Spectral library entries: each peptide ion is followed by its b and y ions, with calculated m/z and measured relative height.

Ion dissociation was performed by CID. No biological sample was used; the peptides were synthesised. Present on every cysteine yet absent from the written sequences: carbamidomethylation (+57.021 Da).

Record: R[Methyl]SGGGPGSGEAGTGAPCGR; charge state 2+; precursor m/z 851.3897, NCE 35
258.156/15 = b2
372.199/1 = b4
429.220/17 = b5
464.218/3 = b11++
489.224/42 = y4
526.273/4 = b6
560.261/9 = y5
571.763/5 = b14++
583.295/10 = b7
607.281/4 = b15++
617.282/22 = y6
637.283/7 = y14++
670.327/7 = b8
718.330/8 = y7
722.815/3 = y17++
764.334/7 = b18++
766.331/11 = y18++
775.352/13 = y8
846.389/26 = y9
856.391/5 = b10
927.428/5 = b11
975.431/6 = y10
984.449/10 = b12
1032.453/14 = y11
1085.497/7 = b13
1119.485/7 = y12
1142.518/8 = b14
1176.506/1 = y13
1213.556/100 = b15
1273.559/25 = y14
1330.580/3 = y15
1387.602/14 = y16
1444.623/10 = y17
1527.661/6 = b18
1531.655/21 = y18

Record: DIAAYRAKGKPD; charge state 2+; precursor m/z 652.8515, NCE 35
229.118/4 = b2
231.098/33 = y2
300.155/4 = b3
359.193/5 = y3
371.193/2 = b4
416.214/11 = y4
467.759/1 = y8++
473.759/2 = b9++
503.277/5 = y9++
534.256/1 = b5
537.806/100 = b10++
538.796/22 = y10++
544.309/4 = y5
586.333/32 = b11++
595.338/92 = y11++
615.346/5 = y6
690.357/4 = b6
761.394/3 = b7
771.447/2 = y7
889.489/28 = b8
934.510/5 = y8
946.510/5 = b9
1005.548/3 = y9
1074.605/58 = b10
1076.585/17 = y10

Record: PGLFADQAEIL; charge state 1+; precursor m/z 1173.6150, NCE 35
415.234/4 = b4
486.271/11 = b5
573.324/1 = y5
601.298/38 = b6
688.351/1 = y6
729.357/8 = b7
800.394/16 = b8
929.436/57 = b9
1042.520/100 = b10

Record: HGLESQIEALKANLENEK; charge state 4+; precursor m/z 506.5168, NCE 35
262.627/3 = b5++
308.172/2 = b3
326.656/12 = b6++
383.198/29 = b7++
390.198/2 = y3
409.206/3 = y7++
420.226/9 = y11+++
426.566/1 = b12+++
437.214/12 = b4
447.719/28 = b8++
457.921/54 = y12+++
464.581/1 = b13+++
473.254/6 = y8++
483.238/11 = b9++
519.241/3 = y4
524.246/7 = b5
529.796/29 = y9++
565.314/46 = y10++
603.828/2 = b11++
629.334/1 = y17+++
629.836/100 = y11++
632.325/2 = y5
652.305/56 = b6
686.378/73 = y12++
696.367/3 = b13++
765.389/10 = b7

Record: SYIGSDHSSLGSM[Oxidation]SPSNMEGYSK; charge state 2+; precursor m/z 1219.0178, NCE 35
454.230/50 = y4
583.272/21 = y5
695.784/7 = y13++
714.313/36 = y6
760.326/29 = b7
828.356/14 = y7
847.358/29 = b8
862.365/7 = b17++
907.888/43 = y17++
915.388/21 = y8
934.390/29 = b9
965.401/14 = y18++
1008.917/14 = y19++
1012.440/100 = y9
1037.428/71 = y20++
1047.474/71 = b10
1093.970/64 = y21++
1099.472/86 = y10
1102.449/14 = b21++
1104.496/36 = b11
1145.965/14 = b22++
1175.502/14 = y22++
1191.528/36 = b12
1246.508/21 = y11
1333.540/21 = y12
1338.563/29 = b13
1390.561/100 = y13
1425.595/43 = b14
1503.645/29 = y14
1590.677/50 = y15
1677.709/50 = y16
1723.723/36 = b17
1814.768/14 = y17
1854.763/21 = b18
1983.806/57 = b19

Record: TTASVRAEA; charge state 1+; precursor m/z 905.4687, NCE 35
361.172/3 = b4
446.236/4 = y4
460.240/3 = b5
545.304/5 = y5
616.341/42 = b6
632.336/4 = y6
687.378/15 = b7
703.373/7 = y7
804.421/6 = y8
816.421/100 = b8

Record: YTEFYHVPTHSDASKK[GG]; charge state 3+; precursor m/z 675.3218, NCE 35
261.156/20 = y1
265.118/15 = b2
274.164/2 = y4++
331.677/3 = y5++
375.193/4 = y6++
389.251/10 = y2
394.161/12 = b3
421.179/2 = b6++
443.723/32 = y7++
476.283/15 = y3
494.246/11 = y8++
519.240/5 = b8++
541.229/13 = b4
542.773/100 = y9++
547.320/46 = y4
569.764/10 = b9++
592.307/44 = y10++
638.293/32 = b10++
660.836/75 = y11++
662.347/30 = y5
681.809/2 = b11++
704.293/7 = b5
739.323/21 = b12++
742.368/91 = y12++
749.379/79 = y6
774.841/11 = b13++
815.902/70 = y13++
818.357/18 = b14++
841.352/26 = b6
880.424/98 = y14++
882.405/23 = b15++
886.438/9 = y7
930.947/39 = y15++
940.420/54 = b7
987.485/2 = y8
1037.473/3 = b8
1084.538/59 = y9
1138.520/10 = b9
1183.607/7 = y10